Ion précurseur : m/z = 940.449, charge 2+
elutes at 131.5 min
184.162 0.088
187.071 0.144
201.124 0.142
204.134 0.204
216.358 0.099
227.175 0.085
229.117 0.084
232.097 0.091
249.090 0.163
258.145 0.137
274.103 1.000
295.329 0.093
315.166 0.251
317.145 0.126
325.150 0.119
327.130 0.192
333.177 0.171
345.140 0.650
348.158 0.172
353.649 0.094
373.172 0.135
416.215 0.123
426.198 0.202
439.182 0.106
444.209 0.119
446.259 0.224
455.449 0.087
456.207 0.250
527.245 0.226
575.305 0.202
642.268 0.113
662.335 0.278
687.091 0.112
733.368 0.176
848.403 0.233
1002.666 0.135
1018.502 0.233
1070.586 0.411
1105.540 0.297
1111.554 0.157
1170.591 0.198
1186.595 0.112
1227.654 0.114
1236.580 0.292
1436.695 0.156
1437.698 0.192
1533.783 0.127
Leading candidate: SADAVSLMSGIDASEIEGK [99%]
Chemical formula: C77H130N20O32S; Bond coverage: 13 of 18; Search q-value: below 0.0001; Protein: Uroporphyrinogen-III synthase (hemD, Q8KCJ3); Protein's organism: Chlorobaculum tepidum; Order taken from the database: S1-D3, S6-L7, G10-I11, G18-K19
Peak labels: 187.071 -> AD internal, 201.124 -> SL internal, 204.134 -> y2, 229.117 -> ID internal, 258.145 -> AVS internal, 274.103 -> b3, 315.166 -> y3-H2O, 317.145 -> a4, 327.130 -> b4-H2O, 333.177 -> y3, 345.140 -> b4, 373.172 -> DAVS internal, 416.215 -> a5, 426.198 -> b5-H2O, 444.209 -> b5, 446.259 -> y4, 575.305 -> y5, 662.335 -> y6, 733.368 -> y7, 848.403 -> y8, 1018.502 -> y10, 1105.540 -> y11, 1236.580 -> y12, 1436.695 -> y14, 1437.698 -> y14 M+1

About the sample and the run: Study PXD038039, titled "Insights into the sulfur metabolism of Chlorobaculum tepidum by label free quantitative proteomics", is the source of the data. Sample source (organism): Chlorobaculum tepidum TLS. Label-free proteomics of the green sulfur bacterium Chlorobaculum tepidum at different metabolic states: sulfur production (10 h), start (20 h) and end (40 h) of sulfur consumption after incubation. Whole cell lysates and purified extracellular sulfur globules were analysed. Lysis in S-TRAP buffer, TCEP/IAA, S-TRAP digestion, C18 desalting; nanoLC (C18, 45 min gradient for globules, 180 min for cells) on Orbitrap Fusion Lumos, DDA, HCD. Conditions of this sample: material: whole cell lysate; time: 20 hours post incubation. The peptides come from proteins digested with trypsin. Precursors were fragmented using HCD.